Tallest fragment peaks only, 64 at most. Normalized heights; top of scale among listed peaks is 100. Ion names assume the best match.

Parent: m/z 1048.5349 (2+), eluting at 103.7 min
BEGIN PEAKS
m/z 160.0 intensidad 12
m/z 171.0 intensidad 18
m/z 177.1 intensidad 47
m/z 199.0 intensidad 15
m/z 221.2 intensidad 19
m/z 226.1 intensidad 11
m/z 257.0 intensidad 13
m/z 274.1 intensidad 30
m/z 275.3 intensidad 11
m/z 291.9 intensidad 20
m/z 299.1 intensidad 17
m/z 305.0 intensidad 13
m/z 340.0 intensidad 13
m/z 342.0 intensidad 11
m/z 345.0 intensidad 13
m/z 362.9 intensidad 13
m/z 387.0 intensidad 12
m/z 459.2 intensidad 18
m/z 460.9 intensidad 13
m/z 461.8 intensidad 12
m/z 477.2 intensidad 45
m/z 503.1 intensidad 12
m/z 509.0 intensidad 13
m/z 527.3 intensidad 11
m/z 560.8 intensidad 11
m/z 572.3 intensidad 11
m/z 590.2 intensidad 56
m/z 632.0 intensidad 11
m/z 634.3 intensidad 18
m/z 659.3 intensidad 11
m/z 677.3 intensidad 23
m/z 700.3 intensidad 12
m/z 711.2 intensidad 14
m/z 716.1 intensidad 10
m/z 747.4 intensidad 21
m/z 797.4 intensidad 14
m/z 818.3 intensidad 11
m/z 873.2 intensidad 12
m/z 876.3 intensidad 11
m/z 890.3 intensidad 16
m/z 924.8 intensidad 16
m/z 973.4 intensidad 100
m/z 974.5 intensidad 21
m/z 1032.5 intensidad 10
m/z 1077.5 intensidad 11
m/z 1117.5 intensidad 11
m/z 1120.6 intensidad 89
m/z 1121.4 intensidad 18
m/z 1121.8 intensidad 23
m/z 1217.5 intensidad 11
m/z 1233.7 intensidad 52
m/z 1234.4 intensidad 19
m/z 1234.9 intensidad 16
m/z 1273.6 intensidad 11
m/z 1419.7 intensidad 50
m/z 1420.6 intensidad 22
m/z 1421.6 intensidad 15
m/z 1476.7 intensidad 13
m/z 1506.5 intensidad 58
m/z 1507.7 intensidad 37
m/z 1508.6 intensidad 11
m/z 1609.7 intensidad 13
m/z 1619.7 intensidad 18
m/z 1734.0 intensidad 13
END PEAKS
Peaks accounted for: y6+ at 634.3; y7+ +L at 747.4; y8+ +E at 876.3; y9+ +P at 973.4; y10+ +F at 1120.6; y10++ at 560.8; y11+ +L at 1233.7; y12+ +W at 1419.7; y13+ +S at 1506.5; y14+ +L at 1619.7; y15+ +N at 1734.0; b2+ +[+57.0215]-FS at 291.9; b3+ +A at 362.9; b4+ +N at 477.2; b5+ +L at 590.2; b6+ +S at 677.3; b2-H2O+ at 274.1; b3-H2O+ at 345.0; b4-H2O+ at 459.2; b5-H2O+ at 572.3; b6-H2O+ at 659.3; a1+ at 177.1; y9+ 13C at 974.5; y10+ 13C at 1121.4; y12+ 13C at 1420.6; y13+ 13C at 1507.7
What it could be: {"[+57.0215]-FSANLSWLFPELSGFPAR": 0.70}

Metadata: Proteins were proteolysed with trypsin. Peptides were fragmented with HCD. The fragment scans are low resolution (about ±0.5 m/z).